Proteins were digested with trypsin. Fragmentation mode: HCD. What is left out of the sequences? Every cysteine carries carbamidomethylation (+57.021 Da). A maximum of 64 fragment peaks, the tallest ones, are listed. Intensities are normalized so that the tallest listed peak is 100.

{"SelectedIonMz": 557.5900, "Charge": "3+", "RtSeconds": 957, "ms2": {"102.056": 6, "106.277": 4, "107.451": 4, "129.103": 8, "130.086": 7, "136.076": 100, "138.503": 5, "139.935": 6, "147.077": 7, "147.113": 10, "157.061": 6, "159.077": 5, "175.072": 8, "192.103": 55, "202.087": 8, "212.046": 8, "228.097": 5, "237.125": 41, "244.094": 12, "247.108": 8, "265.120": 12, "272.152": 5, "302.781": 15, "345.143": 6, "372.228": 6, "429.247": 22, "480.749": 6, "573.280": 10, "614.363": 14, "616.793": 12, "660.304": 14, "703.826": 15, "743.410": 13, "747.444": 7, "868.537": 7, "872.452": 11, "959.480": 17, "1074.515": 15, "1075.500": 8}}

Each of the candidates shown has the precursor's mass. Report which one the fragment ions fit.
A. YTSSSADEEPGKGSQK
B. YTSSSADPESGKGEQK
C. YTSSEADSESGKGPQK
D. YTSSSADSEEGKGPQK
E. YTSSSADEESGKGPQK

D
Tally of matched b and y ions: 8 for A, 8 for B, 8 for C, 13 for D and 11 for E.

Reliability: 0.99
Assigned peaks: 102.056: immonium E | 129.103: y1-H2O+ | 130.086: y1-NH3+ | 136.076: immonium Y | 147.077: internal SS-CO | 147.113: y1+ | 157.061: internal SS-H2O | 159.077: internal SA | 175.072: internal SS | 237.125: a2+ | 247.108: b2-H2O+ | 265.120: b2+ | 372.228: y3+ | 429.247: y4+ | 573.280: y11++ | 614.363: y6+ | 616.793: y12++ | 660.304: y13++ | 703.826: y14++ | 743.410: y7+ | 872.452: y8+ | 959.480: y9+ | 1074.515: y10+